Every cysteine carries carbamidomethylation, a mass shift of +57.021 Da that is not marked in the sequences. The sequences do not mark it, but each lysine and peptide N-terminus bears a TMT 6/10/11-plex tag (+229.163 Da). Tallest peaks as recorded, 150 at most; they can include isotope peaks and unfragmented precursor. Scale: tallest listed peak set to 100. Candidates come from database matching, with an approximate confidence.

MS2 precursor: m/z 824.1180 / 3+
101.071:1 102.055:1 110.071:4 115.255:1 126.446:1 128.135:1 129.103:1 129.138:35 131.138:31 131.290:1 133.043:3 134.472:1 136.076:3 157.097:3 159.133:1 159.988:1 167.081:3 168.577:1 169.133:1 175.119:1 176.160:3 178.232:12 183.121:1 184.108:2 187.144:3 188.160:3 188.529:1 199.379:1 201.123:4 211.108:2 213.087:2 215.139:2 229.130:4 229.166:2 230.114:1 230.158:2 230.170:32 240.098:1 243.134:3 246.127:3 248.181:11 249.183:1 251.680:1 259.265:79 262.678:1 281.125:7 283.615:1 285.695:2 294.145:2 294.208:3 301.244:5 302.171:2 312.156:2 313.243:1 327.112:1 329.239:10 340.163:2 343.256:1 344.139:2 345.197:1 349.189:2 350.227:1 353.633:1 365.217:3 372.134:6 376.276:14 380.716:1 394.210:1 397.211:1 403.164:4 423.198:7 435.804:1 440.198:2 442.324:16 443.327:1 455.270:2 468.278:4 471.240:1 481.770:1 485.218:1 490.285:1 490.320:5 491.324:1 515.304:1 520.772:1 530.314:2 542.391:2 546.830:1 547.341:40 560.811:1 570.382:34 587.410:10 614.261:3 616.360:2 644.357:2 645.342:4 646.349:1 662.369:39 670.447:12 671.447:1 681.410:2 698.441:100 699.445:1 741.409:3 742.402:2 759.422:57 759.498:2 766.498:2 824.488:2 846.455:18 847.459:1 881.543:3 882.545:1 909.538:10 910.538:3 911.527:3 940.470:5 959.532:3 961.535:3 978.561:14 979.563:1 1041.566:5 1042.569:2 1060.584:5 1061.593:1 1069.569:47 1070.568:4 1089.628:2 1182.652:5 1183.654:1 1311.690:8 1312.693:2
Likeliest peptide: VLQQPNCLEVTISPN(deam)GNK [firm, 99%]
Mods: deamidation on N15
Molecular formula: C101[13C]8H182N26[15N]2O34S
Theoretical neutral mass: 2469.3303 Da
Matched intensity: 70%
Bond coverage: 16 of 17
From protein: Spore coat protein E (cotE, P14016)
Protein positions: 107-124
Peak labels: 101.07 is Q immonium; 102.06 is E immonium; 128.14 is tag reporter; 129.14 is tag reporter; 131.14 is tag reporter; 133.04 is C(cam) immonium; 187.14 is TI-28 internal; 201.12 is VT internal; 213.09 is PN(deam) internal; 215.14 is TI internal; 230.17 is cleaved tag; 243.13 is LE internal; 301.24 is a1; 302.17 is TIS internal; 329.24 is b1; 340.16 is QPN internal; 372.13 is PNC internal; 376.28 is y1; 403.16 is CLE internal; 442.32 is b2; 443.33 is b2 13C; 485.22 is PNCL internal; 490.32 is y2; 491.32 is y2 13C; 530.31 is y3-17; 542.39 is a3; 547.34 is y3; 570.38 is b3; 614.26 is PNCLE internal; 644.36 is y4-18; 645.34 is y4-17; 646.35 is y4-17 13C; 662.37 is y4; 670.45 is a4; 671.45 is a4 13C; 681.41 is b4-17; 698.44 is b4; 699.45 is b4 13C; 742.40 is y5-17; 759.42 is y5; 846.46 is y6; 847.46 is y6 13C; 881.54 is a6; 882.55 is a6 13C; 909.54 is b6; 910.54 is b6 13C; 959.53 is y7; 1041.57 is a7; 1042.57 is a7 13C; 1060.58 is y8; 1061.59 is y8 13C; 1069.57 is b7; 1070.57 is b7 13C; 1182.65 is b8; 1183.65 is b8 13C; 1311.69 is b9; 1312.69 is b9 13C

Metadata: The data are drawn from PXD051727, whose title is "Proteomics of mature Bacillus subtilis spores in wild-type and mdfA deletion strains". The specimen is from Bacillus subtilis PY79. Sample conditions: strain: PY79; material: mature spores; extract: high pH reversed-phase peptide fraction; fraction: 5. The peptides come from proteins digested with trypsin. Data were collected on Orbitrap Fusion.